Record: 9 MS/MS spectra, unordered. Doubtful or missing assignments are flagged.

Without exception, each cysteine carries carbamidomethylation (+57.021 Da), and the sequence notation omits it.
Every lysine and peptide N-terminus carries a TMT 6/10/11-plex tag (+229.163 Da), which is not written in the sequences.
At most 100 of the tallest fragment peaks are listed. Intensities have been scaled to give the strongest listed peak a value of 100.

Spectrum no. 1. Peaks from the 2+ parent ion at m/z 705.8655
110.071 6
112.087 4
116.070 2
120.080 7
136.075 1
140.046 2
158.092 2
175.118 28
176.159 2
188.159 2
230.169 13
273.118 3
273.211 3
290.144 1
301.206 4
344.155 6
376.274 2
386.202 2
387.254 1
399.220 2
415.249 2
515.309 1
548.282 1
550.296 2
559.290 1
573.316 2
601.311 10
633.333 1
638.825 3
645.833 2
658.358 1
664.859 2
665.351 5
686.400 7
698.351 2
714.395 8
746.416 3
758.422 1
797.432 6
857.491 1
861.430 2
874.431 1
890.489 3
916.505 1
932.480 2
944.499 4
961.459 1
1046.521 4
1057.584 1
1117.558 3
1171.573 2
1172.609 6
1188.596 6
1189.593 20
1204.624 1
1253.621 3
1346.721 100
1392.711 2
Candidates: {"ANGEIM[+15.9949]FLDR": "confident"}
Precursor error: -0.8 ppm; Bonds covered: 7 of 9; Protein: Uncharacterized protein (NEMVEDRAFT_v1g206837, A7S4V4); Location: 166-175; Order taken from the database: G3-E4, F7-L8
Fragment ions: 112.087 R-NH3 immonium | 120.080 F immonium | 158.092 y1-NH3 | 175.118 y1 | 230.169 cleaved tag | 273.118 y2-NH3 | 273.211 a1 | 290.144 y2 | 301.206 b1 | 386.202 y3-NH3 | 387.254 a2 | 415.249 b2 | 550.296 y4 | 573.316 a4 | 601.311 b4 | 633.333 y5-CH4SO | 686.400 a5 | 714.395 b5 | 746.416 y6-CH4SO | 797.432 b6-CH4SO | 861.430 b6 | 932.480 y8-CH4SO | 944.499 b7-CH4SO | 1046.521 y9-CH4SO | 1057.584 b8-CH4SO | 1172.609 b9-CH4SO

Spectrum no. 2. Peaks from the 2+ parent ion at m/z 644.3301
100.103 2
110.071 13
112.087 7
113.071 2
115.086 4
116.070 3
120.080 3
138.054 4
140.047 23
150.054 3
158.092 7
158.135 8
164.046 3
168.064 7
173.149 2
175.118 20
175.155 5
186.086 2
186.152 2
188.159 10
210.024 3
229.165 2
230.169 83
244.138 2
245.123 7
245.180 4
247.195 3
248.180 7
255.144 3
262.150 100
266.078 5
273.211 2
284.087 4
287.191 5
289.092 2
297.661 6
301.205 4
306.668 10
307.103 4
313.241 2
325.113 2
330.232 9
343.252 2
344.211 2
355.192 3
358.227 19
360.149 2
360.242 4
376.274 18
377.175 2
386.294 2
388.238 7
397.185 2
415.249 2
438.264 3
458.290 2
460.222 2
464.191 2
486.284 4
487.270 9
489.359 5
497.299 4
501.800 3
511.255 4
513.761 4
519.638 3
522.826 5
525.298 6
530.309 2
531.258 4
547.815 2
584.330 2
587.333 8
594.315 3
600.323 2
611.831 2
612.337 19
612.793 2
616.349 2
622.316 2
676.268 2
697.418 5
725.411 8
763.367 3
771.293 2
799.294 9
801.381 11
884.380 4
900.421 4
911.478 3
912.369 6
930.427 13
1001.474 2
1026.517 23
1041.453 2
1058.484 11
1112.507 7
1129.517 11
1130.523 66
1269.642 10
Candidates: {"GTHSLWDSR": "fairly confident"}
Precursor error: -8.8 ppm; Bonds covered: 8 of 8; Protein: 1,4-alpha-glucan branching enzyme (NEMVEDRAFT_v1g165393, A7S1S6); Location: 298-306; Order taken from the database: none
Fragment ions: 110.071 H immonium | 112.087 R-NH3 immonium | 158.092 y1-NH3 | 175.118 y1 | 230.169 cleaved tag | 244.138 y2-H2O | 245.123 y2-NH3 | 262.150 y2 | 287.191 b1 | 297.661 b4-H2O++ | 306.668 b4++ | 360.149 y3-NH3 | 360.242 a2 | 377.175 y3 | 388.238 b2 | 497.299 a3 | 513.761 b7++ | 525.298 b3 | 594.315 b4-H2O | 697.418 a5 | 725.411 b5 | 763.367 y6 | 900.421 y7 | 1001.474 y8 | 1026.517 b7

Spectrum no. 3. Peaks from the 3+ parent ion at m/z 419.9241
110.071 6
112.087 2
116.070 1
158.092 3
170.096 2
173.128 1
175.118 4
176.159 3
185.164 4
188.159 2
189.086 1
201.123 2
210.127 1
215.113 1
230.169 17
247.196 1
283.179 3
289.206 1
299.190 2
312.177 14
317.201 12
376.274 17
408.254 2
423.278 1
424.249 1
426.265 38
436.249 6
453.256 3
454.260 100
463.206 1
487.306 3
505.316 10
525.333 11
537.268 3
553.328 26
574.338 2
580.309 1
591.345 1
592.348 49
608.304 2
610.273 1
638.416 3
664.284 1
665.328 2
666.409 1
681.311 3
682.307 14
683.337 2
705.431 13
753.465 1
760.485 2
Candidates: {"SHVISEK": "confident"}
Precursor error: +0.8 ppm; Bonds covered: 6 of 6; Protein: Golgi apparatus protein 1 (NEMVEDRAFT_v1g81294, A7RHA9); Location: 685-691; Order taken from the database: none
Fragment ions: 110.071 H immonium | 173.128 int(IS-CO) | 201.123 int(IS) | 230.169 cleaved tag | 289.206 a1 | 317.201 b1 | 376.274 y1 | 426.265 a2 | 436.249 b2-H2O | 454.260 b2 | 487.306 y2-H2O | 505.316 y2 | 525.333 a3 | 553.328 b3 | 574.338 y3-H2O | 592.348 y3 | 638.416 a4 | 666.409 b4 | 705.431 y4

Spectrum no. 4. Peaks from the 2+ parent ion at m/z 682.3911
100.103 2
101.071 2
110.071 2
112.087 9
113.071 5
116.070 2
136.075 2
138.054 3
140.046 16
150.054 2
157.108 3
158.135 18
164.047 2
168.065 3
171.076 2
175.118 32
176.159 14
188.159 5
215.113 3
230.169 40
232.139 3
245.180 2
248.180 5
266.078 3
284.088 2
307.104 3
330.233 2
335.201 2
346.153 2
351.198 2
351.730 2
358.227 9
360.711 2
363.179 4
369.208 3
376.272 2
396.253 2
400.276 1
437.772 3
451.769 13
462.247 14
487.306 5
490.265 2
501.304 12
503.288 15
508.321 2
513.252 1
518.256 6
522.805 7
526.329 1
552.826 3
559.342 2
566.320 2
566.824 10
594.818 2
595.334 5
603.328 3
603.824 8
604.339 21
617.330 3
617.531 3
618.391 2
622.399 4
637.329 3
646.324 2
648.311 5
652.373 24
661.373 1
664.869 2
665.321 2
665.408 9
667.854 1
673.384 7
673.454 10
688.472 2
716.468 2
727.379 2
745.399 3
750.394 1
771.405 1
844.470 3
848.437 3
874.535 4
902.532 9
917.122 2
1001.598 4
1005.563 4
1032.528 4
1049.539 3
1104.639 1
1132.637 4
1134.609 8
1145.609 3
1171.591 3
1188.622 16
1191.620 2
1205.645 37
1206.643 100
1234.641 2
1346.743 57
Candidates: {"EKGEVMGR": "fairly confident"}
Precursor error: -1.4 ppm; Bonds covered: 6 of 7; Protein: Sodium/potassium-transporting ATPase subunit beta (NEMVEDRAFT_v1g237547, A7SVE8); Location: 32-39; Order taken from the database: G3-E4
Fragment ions: 112.087 R-NH3 immonium | 157.108 y1-H2O | 175.118 y1 | 215.113 y2-NH3 | 230.169 cleaved tag | 232.139 y2 | 346.153 y3-NH3 | 363.179 y3 | 451.769 b4++ | 462.247 y4 | 501.304 b5++ | 503.288 y7++ | 566.824 b6++ | 595.334 b7++ | 648.311 y6 | 673.384 parent-H2O++ | 688.472 a2 | 716.468 b2 | 874.535 a4 | 902.532 b4 | 1001.598 b5 | 1005.563 y7 | 1104.639 a6 | 1132.637 b6

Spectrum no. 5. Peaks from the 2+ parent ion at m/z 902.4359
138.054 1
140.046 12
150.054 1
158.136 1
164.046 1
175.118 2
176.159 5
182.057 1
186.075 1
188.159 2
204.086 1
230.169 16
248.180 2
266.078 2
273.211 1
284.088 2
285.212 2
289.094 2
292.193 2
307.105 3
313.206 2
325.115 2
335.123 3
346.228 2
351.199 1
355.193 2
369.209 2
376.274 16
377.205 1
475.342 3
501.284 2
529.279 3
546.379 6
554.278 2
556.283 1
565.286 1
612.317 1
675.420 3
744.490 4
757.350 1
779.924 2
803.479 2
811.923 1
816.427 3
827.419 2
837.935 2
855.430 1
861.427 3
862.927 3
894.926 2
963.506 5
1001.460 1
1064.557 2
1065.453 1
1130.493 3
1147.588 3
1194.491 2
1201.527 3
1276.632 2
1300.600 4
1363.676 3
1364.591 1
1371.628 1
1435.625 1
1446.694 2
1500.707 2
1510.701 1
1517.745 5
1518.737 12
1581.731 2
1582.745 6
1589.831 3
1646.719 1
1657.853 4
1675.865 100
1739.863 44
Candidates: {"M[+15.9949]SEM[+15.9949]TCQEAVK": "fairly confident"}
Precursor error: -2.5 ppm; Bonds covered: 8 of 10; Protein: Proteasome subunit alpha type (NEMVEDRAFT_v1g235516, A7SIA2); Location: 181-191; Order taken from the database: S2-M4
Fragment ions: 230.169 cleaved tag | 376.274 y1 | 377.205 b1 | 475.342 y2 | 529.279 b3-CH4SO | 546.379 y3 | 565.286 a3 | 675.420 y4 | 803.479 y5 | 963.506 y6 | 1064.557 y7 | 1065.453 b7-CH4SO | 1147.588 y8-CH4SO | 1194.491 b8-CH4SO | 1276.632 y9-CH4SO | 1363.676 y10-CH4SO | 1364.591 b10-CH4SO

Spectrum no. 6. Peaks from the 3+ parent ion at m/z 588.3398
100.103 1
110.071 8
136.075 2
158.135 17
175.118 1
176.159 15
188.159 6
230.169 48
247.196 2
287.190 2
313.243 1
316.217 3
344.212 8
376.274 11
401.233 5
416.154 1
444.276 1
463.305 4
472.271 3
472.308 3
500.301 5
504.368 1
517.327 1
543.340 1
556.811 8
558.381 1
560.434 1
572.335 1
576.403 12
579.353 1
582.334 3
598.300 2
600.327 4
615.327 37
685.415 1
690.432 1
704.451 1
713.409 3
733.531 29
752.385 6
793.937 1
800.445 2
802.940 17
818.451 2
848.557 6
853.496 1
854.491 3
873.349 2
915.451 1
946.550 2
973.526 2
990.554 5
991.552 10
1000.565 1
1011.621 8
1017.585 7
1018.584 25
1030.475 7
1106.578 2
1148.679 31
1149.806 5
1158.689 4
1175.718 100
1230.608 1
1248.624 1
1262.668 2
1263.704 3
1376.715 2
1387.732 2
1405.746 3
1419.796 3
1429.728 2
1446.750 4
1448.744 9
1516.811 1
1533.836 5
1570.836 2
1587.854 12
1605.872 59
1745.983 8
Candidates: {"NGVDHYDKK": "confident"}
Precursor error: -0.4 ppm; Bonds covered: 8 of 8; Order taken from the database: none
Fragment ions: 110.071 H immonium | 136.075 Y immonium | 230.169 cleaved tag | 316.217 a1 | 344.212 b1 | 376.274 y1 | 401.233 b2 | 416.154 int(DHY) | 472.308 a3 | 500.301 b3 | 582.334 parent-H2O+++ | 598.300 b4-NH3 | 615.327 b4 | 733.531 y2 | 752.385 b5 | 848.557 y3 | 915.451 b6 | 1011.621 y4 | 1030.475 b7 | 1148.679 y5 | 1263.704 y6 | 1387.732 b8 | 1419.796 y8

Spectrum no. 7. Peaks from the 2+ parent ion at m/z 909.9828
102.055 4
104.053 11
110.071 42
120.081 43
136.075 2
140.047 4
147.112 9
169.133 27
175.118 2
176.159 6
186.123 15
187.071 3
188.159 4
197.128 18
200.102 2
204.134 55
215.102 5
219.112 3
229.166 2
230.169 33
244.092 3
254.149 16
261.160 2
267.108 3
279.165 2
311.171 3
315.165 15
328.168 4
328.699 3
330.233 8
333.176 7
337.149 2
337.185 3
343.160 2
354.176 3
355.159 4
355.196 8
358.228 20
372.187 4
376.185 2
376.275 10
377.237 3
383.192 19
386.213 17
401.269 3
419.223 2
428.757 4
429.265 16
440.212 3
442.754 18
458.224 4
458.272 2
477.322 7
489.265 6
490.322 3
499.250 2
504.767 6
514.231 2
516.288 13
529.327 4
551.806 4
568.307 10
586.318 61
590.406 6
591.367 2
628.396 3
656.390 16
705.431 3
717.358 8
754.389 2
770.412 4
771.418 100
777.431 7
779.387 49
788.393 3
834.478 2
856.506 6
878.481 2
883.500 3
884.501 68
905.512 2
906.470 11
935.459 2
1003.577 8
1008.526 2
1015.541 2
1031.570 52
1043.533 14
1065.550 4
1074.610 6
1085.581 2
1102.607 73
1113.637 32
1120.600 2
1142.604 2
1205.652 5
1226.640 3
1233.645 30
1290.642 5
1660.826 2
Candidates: no confident match

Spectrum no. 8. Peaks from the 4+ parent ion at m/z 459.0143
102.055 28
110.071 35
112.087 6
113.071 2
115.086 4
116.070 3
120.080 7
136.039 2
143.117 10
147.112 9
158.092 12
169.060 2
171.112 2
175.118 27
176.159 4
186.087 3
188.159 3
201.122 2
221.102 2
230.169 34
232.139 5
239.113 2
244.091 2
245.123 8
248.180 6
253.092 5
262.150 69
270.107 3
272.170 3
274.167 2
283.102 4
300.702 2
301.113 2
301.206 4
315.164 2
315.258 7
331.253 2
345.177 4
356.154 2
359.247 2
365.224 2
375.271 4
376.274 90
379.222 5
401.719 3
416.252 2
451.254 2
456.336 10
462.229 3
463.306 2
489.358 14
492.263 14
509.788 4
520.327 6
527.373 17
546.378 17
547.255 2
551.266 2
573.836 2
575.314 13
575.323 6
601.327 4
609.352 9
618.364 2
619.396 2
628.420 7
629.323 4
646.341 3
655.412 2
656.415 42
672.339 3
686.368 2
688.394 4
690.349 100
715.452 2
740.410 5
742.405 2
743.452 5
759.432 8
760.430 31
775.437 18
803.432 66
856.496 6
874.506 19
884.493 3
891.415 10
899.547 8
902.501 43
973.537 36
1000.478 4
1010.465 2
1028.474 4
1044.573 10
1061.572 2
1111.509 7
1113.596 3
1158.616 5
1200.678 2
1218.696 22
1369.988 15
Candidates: {"AHHDLVAANEGIK": "confident"}
Precursor error: -1.6 ppm; Bonds covered: 11 of 12; Protein: Glutathione transferase (NEMVEDRAFT_v1g179696, A7RMA1); Location: 185-197; Order taken from the database: none
Fragment ions: 102.055 E immonium | 110.071 H immonium | 143.117 int(VA-CO) | 158.092 int(AN-CO) | 171.112 int(VA) | 186.087 int(AN) | 230.169 cleaved tag | 244.091 int(NE) | 253.092 int(HD) | 283.102 int(NEG-H2O) | 301.113 int(NEG) | 301.206 b1 | 359.247 y1-NH3 | 376.274 y1 | 489.358 y2 | 546.378 y3 | 575.323 b3 | 672.339 b4-H2O | 690.349 b4 | 775.437 a5 | 803.432 b5 | 874.506 a6 | 884.493 b6-H2O | 902.501 b6 | 973.537 b7 | 1044.573 b8 | 1158.616 b9

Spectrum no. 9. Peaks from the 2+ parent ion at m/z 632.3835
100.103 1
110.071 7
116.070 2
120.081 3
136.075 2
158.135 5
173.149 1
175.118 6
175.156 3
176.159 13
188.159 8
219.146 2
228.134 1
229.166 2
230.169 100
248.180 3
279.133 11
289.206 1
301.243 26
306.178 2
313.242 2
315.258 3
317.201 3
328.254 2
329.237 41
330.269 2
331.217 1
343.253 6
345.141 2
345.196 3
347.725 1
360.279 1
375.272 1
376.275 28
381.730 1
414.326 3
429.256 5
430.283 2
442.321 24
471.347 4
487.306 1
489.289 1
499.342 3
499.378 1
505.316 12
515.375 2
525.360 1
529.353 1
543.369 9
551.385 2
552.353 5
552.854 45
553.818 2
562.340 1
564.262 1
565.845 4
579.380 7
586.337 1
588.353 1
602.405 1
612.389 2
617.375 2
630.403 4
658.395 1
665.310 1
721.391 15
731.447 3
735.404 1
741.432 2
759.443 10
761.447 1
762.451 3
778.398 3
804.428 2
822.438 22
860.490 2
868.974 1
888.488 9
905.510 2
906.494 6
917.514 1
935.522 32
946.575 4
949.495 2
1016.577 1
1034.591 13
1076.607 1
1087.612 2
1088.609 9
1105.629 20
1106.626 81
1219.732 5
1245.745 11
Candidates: {"VLTSEEK": "fairly confident"}
Precursor error: +2.9 ppm; Bonds covered: 6 of 6; Order taken from the database: none
Fragment ions: 230.169 cleaved tag | 301.243 a1 | 329.237 b1 | 376.275 y1 | 414.326 a2 | 442.321 b2 | 487.306 y2-H2O | 505.316 y2 | 515.375 a3 | 525.360 b3-H2O | 543.369 b3 | 602.405 a4 | 612.389 b4-H2O | 630.403 b4 | 721.391 y4 | 731.447 a5 | 741.432 b5-H2O | 759.443 b5 | 804.428 y5-H2O | 822.438 y5 | 860.490 a6 | 888.488 b6 | 917.514 y6-H2O | 935.522 y6

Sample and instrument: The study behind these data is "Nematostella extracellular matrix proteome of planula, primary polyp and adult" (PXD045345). In terms of species, the sample is from Nematostella vectensis. Cleaved with trypsin. Instrument | Q Exactive.